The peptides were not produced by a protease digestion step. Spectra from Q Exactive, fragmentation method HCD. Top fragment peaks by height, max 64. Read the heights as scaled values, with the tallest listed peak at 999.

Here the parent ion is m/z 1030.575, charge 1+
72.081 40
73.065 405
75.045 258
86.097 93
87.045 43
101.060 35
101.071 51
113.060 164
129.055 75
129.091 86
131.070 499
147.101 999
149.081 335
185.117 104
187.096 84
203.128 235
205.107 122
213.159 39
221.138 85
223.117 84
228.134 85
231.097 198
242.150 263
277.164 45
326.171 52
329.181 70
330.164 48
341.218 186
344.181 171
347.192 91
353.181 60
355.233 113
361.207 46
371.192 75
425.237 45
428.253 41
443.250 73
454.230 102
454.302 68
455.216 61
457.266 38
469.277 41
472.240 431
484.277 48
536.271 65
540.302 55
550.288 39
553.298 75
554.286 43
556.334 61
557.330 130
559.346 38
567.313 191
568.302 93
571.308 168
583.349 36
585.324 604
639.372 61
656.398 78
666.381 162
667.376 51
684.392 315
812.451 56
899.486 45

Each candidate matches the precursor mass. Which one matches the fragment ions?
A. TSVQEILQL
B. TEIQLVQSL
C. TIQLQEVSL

B fits best.

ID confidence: confident
Peak labels: y3 (347.192); y5 (559.346); b2 (231.097); b3 (344.181); b4 (472.240); b5 (585.324); b6 (684.392); b7 (812.451); b8 (899.486); y3-H2O (329.181); y4-H2O (428.253); b4-H2O (454.230); b4-NH3 (455.216); b5-H2O (567.313); b5-NH3 (568.302); b6-H2O (666.381); a5 (557.330); a6 (656.398); internal-QLV (341.218); internal-EIQ-H2O (353.181); internal-IQL (355.233); internal-EIQ (371.192); internal-IQLV (454.302); internal-QLVQ (469.277); internal-EIQL (484.277); immonium V (72.081); immonium L/I (86.097); immonium Q (101.071)